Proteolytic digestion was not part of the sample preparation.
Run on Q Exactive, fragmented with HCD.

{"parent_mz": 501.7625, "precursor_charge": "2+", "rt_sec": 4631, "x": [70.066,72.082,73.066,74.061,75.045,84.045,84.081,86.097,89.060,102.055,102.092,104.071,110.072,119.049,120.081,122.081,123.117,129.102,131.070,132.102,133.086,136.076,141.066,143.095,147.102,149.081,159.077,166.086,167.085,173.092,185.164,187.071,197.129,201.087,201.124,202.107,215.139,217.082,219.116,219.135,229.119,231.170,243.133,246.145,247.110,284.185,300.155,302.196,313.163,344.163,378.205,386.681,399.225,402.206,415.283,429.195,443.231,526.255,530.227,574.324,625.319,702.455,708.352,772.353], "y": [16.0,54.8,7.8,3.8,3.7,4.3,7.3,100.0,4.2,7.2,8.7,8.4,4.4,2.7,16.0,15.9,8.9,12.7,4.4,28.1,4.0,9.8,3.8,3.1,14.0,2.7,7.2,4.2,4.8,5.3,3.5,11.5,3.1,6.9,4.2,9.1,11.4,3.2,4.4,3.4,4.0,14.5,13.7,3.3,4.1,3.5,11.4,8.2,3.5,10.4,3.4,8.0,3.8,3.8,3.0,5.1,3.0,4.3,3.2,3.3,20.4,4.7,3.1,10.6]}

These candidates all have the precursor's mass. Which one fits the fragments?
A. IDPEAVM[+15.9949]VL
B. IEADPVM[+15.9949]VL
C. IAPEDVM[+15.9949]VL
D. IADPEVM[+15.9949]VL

B fits best.

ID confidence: 99%
Fragment ions: Imm-L/I = 86.097, Imm-V = 72.082, y1+ = 132.102, b6+ = 625.319, Imm-P = 70.066, y2+ = 231.170, b2+ = 243.133, internal AD = 187.071, a2+ = 215.139, b7+ = 772.353, internal PVM[+15.9949] = 344.163, internal AD-CO = 159.077, Imm-E = 102.055, internal EA = 201.087, internal EA-CO = 173.092, b4+ = 429.195, internal VM[+15.9949]-CO = 219.116, Imm-E-H2O = 84.045, b5+ = 526.255, internal VM[+15.9949] = 247.110, y3+ = 378.205, y5+ = 574.324, internal PV = 197.129, b7-CH4SO+ = 708.352, internal PVM[+15.9949]V = 443.231